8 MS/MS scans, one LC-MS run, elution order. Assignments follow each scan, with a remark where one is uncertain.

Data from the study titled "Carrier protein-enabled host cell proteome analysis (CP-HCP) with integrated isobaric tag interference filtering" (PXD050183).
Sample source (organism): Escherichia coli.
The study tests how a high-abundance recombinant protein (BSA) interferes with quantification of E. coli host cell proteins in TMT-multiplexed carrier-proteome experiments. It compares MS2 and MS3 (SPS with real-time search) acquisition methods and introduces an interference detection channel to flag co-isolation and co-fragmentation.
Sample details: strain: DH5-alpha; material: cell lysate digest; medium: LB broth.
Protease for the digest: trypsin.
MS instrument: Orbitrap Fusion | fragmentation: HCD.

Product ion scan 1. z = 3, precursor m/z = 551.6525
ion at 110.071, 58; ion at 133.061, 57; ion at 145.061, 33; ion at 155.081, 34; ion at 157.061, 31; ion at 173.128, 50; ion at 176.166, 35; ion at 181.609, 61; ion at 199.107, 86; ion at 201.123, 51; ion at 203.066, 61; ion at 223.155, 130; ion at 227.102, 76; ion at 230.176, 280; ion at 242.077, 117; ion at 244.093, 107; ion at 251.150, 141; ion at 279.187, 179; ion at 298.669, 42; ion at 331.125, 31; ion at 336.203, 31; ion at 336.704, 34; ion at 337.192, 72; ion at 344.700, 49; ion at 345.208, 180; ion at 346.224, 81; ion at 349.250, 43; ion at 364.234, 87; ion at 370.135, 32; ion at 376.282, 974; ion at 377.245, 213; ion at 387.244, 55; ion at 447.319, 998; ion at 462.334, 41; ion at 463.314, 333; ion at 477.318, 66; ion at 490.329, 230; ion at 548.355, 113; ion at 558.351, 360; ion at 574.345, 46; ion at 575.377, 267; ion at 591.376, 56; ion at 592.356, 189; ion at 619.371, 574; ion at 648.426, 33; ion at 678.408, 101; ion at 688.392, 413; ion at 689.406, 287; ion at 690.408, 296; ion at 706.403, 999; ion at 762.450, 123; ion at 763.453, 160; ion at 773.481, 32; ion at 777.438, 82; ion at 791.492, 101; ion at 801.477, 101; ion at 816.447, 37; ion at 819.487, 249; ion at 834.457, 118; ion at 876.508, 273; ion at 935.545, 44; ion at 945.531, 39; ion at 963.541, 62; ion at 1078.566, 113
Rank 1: [TMT6plex]-FLESLGSDQAK[TMT6plex]
ID confidence: near certain, 99%
Other candidates: n/a
Peaks accounted for: 376.282 y1, 447.319 y2, 575.377 y3, 690.408 y4, 777.438 y5, 834.457 y6, 377.245 b1, 490.329 b2, 619.371 b3, 706.403 b4, 819.487 b5, 876.508 b6, 963.541 b7, 1078.566 b8, 558.351 y3-NH3, 336.704 y4-H2O++, 337.192 y4-NH3++, 816.447 y6-H2O, 688.392 b4-H2O, 801.477 b5-H2O, 945.531 b7-H2O, 349.250 a1, 462.334 a2, 591.376 a3, 678.408 a4, 791.492 a5, 935.545 a7, 145.061 internal-GS

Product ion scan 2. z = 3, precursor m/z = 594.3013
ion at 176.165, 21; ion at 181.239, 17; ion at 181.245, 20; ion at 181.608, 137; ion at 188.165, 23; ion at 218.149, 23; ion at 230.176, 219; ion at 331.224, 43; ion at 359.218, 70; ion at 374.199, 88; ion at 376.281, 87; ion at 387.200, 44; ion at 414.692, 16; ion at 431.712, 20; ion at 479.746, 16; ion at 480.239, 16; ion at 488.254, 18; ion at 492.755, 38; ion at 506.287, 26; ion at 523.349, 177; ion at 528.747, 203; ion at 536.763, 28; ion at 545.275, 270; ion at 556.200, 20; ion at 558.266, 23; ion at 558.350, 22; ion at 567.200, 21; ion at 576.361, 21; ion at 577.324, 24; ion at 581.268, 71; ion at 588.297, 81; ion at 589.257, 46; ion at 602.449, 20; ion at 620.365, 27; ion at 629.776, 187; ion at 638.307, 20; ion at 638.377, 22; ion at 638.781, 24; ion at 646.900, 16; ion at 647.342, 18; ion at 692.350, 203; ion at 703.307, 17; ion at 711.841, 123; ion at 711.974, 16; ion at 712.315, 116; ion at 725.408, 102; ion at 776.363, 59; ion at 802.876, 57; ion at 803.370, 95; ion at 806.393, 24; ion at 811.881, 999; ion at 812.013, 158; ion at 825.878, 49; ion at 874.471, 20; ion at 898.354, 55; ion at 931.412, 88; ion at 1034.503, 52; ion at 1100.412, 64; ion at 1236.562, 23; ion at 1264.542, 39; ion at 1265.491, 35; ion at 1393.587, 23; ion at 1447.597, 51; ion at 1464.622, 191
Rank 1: [TMT6plex]-EFADNLDSDFK[TMT6plex] with a sodium ion in place of a proton (+21.982 Da) (unlocalised)
ID confidence: very likely, 90%
Other candidates: n/a
Peaks accounted for: 376.281 y1, 523.349 y2, 638.377 y3, 725.408 y4, 431.712 y5++, 488.254 y6++, 545.275 y7++, 638.307 y9++, 711.841 y10++, 359.218 b1, 506.287 b2, 577.324 b3, 692.350 b4, 806.393 b5, 620.365 y3-H2O, 479.746 y6-NH3++, 536.763 y7-NH3++, 331.224 a1, 588.297 p-H2O+++

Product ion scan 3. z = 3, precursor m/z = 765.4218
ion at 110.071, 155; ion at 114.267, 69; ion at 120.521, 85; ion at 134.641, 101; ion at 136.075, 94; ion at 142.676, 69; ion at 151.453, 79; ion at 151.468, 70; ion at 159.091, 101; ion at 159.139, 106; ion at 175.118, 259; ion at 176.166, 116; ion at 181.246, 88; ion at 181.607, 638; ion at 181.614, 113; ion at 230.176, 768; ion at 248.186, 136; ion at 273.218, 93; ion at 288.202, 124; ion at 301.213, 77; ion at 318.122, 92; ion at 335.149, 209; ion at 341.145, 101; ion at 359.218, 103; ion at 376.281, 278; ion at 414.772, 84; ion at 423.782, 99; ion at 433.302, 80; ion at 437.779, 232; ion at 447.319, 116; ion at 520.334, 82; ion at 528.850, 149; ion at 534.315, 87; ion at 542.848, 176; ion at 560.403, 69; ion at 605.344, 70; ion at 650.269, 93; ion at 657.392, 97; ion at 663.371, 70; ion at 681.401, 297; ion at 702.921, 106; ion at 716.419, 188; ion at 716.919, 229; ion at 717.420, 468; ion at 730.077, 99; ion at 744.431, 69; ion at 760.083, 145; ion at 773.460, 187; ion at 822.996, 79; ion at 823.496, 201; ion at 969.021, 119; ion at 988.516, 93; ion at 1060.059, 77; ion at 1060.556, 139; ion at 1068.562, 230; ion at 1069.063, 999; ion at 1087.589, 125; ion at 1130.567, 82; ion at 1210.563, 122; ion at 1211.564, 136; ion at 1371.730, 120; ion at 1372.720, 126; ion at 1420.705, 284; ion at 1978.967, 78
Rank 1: [TMT6plex]-ETGK[TMT6plex]PIYNAIVWQ[Deamidated]C[Carbamidomethyl]R
ID confidence: near certain, 98%
Other candidates: n/a
Peaks accounted for: 175.118 y1, 335.149 y2, 650.269 y4, 1210.563 y9, 1420.705 y11, 359.218 b1, 437.779 b4++, 542.848 b6++, 681.401 b8++, 716.919 b9++, 773.460 b10++, 822.996 b11++, 1060.556 b14++, 318.122 y2-NH3, 136.075 Y immonium, 159.091 W immonium, 1211.564 y9 isotope

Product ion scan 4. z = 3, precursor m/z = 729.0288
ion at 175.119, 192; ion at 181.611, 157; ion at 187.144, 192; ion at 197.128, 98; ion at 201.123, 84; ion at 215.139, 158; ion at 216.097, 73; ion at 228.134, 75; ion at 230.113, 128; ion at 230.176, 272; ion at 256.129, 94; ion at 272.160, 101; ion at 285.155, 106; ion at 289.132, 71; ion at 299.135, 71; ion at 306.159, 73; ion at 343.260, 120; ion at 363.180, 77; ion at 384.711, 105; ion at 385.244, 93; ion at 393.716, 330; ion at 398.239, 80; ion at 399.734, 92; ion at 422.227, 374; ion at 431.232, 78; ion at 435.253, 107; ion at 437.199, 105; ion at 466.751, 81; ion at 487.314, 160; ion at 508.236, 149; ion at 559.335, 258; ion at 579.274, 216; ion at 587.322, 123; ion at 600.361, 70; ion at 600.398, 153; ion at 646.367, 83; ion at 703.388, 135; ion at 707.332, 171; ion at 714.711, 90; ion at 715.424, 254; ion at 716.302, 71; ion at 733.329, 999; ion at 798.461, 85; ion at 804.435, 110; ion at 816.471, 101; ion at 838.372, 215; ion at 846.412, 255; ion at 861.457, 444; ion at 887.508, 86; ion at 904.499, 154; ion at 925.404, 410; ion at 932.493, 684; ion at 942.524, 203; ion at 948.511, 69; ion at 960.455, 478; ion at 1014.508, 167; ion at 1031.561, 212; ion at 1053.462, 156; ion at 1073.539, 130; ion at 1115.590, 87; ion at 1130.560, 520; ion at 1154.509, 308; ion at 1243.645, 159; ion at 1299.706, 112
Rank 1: [TMT6plex]-LTDSGTGAVTQSMQAAMMR
ID confidence: near certain, 99%
Other candidates: n/a
Peaks accounted for: 175.119 y1, 306.159 y2, 437.199 y3, 508.236 y4, 579.274 y5, 707.332 y6, 838.372 y7, 925.404 y8, 1053.462 y9, 1154.509 y10, 646.367 b4, 703.388 b5, 804.435 b6, 861.457 b7, 932.493 b8, 1031.561 b9, 289.132 y2-NH3, 733.329 y14-NH3++, 1243.645 b11-NH3, 904.499 a8, 201.123 internal-VT, 216.097 internal-QS, 228.134 internal-GAV, 230.113 internal-TQ, 272.160 internal-AVT

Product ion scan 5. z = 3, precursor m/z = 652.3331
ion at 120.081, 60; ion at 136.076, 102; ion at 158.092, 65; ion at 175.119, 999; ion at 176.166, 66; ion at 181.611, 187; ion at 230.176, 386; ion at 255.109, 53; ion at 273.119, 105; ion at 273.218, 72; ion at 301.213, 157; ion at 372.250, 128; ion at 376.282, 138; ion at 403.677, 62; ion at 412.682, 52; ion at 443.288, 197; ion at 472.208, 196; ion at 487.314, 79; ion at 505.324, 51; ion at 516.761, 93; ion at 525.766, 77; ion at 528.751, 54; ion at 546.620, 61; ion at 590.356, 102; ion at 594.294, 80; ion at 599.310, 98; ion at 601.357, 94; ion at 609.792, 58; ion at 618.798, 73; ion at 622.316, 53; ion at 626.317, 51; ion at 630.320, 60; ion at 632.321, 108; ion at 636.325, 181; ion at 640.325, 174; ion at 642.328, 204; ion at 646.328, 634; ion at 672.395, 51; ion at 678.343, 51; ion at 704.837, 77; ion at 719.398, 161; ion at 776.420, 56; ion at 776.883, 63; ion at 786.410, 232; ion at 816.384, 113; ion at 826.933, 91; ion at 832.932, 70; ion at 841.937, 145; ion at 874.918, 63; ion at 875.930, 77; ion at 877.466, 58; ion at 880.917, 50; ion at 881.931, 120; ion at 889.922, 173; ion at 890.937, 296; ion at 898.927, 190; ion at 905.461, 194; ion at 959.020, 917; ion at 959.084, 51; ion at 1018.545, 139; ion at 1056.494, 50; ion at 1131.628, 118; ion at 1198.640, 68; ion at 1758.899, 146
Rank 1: unknown

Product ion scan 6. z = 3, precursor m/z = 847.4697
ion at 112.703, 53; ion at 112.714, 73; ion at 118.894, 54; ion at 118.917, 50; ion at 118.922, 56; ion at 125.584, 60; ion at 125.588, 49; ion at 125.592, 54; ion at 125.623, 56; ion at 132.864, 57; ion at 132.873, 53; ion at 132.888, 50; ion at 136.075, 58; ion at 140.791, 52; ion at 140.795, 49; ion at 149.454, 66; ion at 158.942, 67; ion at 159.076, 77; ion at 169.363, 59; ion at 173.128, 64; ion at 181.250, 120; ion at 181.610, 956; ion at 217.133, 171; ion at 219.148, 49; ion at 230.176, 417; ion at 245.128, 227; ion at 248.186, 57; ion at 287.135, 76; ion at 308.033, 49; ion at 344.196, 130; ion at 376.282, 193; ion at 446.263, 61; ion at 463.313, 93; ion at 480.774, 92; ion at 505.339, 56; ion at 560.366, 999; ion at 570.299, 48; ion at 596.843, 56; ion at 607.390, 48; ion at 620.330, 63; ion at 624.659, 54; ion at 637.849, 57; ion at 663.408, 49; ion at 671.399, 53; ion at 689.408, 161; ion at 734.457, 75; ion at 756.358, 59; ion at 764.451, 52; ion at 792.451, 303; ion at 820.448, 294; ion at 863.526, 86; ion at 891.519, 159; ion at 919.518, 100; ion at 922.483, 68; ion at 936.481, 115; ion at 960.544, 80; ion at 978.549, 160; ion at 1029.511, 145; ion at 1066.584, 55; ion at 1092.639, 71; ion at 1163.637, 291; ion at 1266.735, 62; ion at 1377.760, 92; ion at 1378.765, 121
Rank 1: K[TMT6plex]FTGEVSLTGQPFVMEPSK[TMT6plex]
ID confidence: very likely, 95%
Other candidates: n/a
Peaks accounted for: 376.282 y1, 463.313 y2, 560.366 y3, 689.408 y4, 820.448 y5, 919.518 y6, 1066.584 y7, 1163.637 y8, 505.339 b2, 663.408 b4, 792.451 b5, 891.519 b6, 446.263 b6++, 978.549 b7, 596.843 b9++, 1377.760 b11, 671.399 y4-H2O, 637.849 y9-NH3++, 960.544 b7-H2O, 480.774 b7-H2O++, 764.451 a5, 863.526 a6, 159.076 internal-TG, 217.133 internal-PF-CO, 245.128 internal-PF, 287.135 internal-TGQ, 1378.765 b11 isotope

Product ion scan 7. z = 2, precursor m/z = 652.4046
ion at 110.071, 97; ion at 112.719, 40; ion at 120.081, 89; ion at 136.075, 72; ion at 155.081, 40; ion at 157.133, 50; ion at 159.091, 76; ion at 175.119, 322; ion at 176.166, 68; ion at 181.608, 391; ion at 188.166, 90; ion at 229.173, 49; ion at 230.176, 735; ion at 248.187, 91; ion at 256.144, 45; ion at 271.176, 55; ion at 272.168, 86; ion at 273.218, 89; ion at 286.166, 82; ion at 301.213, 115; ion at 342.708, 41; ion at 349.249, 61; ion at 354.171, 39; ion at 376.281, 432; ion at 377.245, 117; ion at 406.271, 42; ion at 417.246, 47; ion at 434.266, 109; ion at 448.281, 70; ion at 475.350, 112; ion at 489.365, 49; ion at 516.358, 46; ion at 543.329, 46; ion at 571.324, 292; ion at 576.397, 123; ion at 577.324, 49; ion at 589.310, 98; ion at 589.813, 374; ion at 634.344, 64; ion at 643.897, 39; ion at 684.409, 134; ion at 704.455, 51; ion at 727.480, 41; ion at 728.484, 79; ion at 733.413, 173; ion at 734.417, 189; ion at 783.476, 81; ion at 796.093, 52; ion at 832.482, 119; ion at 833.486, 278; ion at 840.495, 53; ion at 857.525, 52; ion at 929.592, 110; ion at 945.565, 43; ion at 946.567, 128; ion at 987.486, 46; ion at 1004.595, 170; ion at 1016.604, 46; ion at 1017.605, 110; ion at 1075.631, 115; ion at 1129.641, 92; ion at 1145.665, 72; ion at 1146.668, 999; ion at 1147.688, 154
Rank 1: [TMT6plex]-AFEGVVIAIR
ID confidence: very likely, 90%
Other candidates: n/a
Peaks accounted for: 175.119 y1, 727.480 y7, 301.213 b1, 448.281 b2, 577.324 b3, 634.344 b4, 733.413 b5, 832.482 b6, 945.565 b7, 1016.604 b8, 271.176 y2-NH3, 273.218 a1, 643.897 p-NH3++, 120.081 F immonium

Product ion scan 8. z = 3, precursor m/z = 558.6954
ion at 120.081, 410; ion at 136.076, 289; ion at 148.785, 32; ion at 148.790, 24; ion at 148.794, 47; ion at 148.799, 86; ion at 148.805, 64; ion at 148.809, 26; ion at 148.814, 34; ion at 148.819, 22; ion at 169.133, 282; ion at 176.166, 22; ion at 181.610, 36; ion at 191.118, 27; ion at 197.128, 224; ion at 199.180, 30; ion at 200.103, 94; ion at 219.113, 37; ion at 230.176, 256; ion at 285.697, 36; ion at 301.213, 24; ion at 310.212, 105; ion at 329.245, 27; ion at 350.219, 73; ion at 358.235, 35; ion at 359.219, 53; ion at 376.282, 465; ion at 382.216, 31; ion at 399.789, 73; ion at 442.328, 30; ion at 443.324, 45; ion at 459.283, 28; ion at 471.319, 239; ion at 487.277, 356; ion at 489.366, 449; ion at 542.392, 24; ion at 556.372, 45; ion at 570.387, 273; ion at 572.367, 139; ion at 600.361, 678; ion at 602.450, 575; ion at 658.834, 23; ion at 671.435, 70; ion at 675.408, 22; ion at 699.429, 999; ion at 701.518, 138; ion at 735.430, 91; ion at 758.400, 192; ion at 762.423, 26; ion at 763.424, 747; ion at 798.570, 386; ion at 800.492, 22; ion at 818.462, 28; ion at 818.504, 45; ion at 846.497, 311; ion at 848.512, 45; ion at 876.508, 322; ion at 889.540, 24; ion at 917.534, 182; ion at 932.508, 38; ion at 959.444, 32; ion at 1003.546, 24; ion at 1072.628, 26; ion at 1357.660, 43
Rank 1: [TMT6plex]-EQIYIPVLIK[TMT6plex]
ID confidence: near certain, 99%
Other candidates: n/a
Peaks accounted for: 376.282 y1, 489.366 y2, 602.450 y3, 701.518 y4, 798.570 y5, 399.789 y5++, 359.219 b1, 487.277 b2, 600.361 b3, 763.424 b4, 876.508 b5, 1072.628 b7, 459.283 a2, 572.367 a3, 735.430 a4, 848.512 a5, 169.133 internal-PV-CO, 197.128 internal-PV, 136.076 Y immonium